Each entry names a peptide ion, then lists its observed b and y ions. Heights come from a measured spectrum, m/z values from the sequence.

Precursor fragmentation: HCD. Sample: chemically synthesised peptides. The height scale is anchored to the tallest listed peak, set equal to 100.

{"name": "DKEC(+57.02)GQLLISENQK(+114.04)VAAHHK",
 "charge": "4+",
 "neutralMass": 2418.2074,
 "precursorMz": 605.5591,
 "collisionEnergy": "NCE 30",
 "productMz": [147.1128, 244.1292, 284.1717, 359.6449, 373.1718, 416.1869, 421.2306, 472.7289, 492.2677, 492.5953, 516.7885, 533.2025, 563.3049, 573.8100, 590.2239, 638.3312, 662.3733, 681.8473, 718.2825, 738.3893, 794.9313, 831.3665, 851.4734, 904.5112, 944.4506],
 "intensity": [4, 1, 5, 5, 2, 7, 5, 3, 5, 3, 2, 2, 9, 10, 2, 10, 6, 66, 22, 100, 31, 29, 9, 4, 13],
 "ann": ["y1", "b2", "y2", "b6^2+", "b3", "b7^2+", "y3", "b8^2+", "y4", "y12^3+", "y8^2+", "b4", "y5", "y9^2+", "b5", "y10^2+", "y6", "y11^2+", "b6", "y12^2+", "y13^2+", "b7", "y14^2+", "y7", "b8"]}

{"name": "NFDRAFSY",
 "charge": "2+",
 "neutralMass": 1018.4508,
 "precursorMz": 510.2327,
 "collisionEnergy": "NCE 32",
 "productMz": [182.0812, 262.1186, 269.1132, 302.6455, 416.1816, 533.2466, 604.2838, 643.3198, 751.3522, 758.3468, 838.3842, 905.4152],
 "intensity": [100, 7, 59, 1, 2, 15, 22, 18, 37, 93, 28, 23],
 "ann": ["y1", "b2", "y2", "b5^2+", "y3", "b4", "b5", "y5", "b6", "y6", "b7", "y7"]}

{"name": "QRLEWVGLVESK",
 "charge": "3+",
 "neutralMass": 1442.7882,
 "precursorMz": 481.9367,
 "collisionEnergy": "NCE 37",
 "productMz": [147.1128, 234.1448, 285.1670, 357.1901, 363.1874, 398.2510, 462.2558, 527.2936, 575.3399, 632.3614, 713.3729, 731.4298, 812.4413, 869.4628],
 "intensity": [12, 50, 9, 3, 22, 4, 30, 100, 8, 76, 72, 8, 3, 10],
 "ann": ["y1", "y2", "b2", "b5^2+", "y3", "b3", "y4", "b4", "y5", "y6", "b5", "y7", "b6", "b7"]}